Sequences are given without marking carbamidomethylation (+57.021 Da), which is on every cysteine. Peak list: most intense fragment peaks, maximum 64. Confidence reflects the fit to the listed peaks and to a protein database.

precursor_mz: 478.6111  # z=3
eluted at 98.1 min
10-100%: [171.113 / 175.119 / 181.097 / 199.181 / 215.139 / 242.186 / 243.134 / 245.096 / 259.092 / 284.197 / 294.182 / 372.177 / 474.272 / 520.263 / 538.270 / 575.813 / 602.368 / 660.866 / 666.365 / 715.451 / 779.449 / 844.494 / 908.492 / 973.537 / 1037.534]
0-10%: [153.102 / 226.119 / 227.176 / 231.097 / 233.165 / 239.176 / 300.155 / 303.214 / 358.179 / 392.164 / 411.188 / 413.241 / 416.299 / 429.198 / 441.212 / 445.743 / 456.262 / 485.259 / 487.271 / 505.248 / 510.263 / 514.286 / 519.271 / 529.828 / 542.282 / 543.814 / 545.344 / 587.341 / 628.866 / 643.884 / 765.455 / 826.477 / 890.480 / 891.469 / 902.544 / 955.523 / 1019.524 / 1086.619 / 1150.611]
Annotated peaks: 908.49 y8 | 660.87 y12++ | 171.11 b2 | 300.16 b3 | 413.24 b4 | 826.48 b8 | 890.48 y8-H2O | 891.47 y8-NH3 | 445.74 y8-H2O++ | 153.10 b2-H2O
Proposed peptide: LGELLGKDVKM(+31.99)AK (40%)
Neutral mass: 1432.811 Da

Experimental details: Proteolytic enzyme: trypsin. The instrument in this experiment was Q Exactive.